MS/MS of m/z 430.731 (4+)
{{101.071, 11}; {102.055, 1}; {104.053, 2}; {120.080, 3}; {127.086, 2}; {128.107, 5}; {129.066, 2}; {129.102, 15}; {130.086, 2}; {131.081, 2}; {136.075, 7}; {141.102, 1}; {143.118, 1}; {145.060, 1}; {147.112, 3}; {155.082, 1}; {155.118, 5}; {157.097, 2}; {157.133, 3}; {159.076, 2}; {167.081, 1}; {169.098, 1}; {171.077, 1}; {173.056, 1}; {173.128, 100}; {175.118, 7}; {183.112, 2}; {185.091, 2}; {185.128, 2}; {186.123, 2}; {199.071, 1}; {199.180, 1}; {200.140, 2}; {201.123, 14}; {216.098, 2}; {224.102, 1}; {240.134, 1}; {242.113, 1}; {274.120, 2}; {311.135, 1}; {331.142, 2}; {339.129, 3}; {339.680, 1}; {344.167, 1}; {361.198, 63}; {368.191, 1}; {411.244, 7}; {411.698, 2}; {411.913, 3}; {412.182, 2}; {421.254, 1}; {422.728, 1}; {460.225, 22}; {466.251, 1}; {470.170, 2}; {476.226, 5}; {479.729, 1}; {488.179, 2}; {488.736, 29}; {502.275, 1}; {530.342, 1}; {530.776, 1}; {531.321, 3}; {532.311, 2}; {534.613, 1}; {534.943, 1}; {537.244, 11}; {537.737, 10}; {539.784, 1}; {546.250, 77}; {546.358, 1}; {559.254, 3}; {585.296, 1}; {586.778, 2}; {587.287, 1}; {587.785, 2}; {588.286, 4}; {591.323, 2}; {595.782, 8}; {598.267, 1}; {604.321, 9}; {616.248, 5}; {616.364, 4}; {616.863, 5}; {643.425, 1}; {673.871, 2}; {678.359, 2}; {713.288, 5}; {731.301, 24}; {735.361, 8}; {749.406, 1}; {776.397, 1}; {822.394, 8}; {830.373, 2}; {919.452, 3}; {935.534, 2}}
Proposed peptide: TNSADPAKYELNLKR, probability 0.90
Chemical formula: C74H122N22O25; Share of listed intensity explained: 10%; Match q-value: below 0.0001; Measured neutral mass: 1718.895 Da
Labelled peaks: 102.055: E immonium | 136.075: Y immonium | 175.118: y1 | 199.071: b2-17 | 200.140: y3-17(2+) | 216.098: b2 | 411.244: y10(3+) | 502.275: y13(3+) | 530.342: y4 | 532.311: y8(2+) | 586.778: b11-18(2+) | 595.782: b11(2+) | 616.364: y10(2+) | 616.863: y10(2+) M+1 | 643.425: y5 | 673.871: y11(2+) | 935.534: y7

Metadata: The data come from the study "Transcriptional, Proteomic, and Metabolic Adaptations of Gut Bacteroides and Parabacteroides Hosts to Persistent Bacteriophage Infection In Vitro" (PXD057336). Peptides were produced with trypsin as the protease. The mass spectrometer used was Orbitrap Exploris 480, with HCD as the fragmentation method.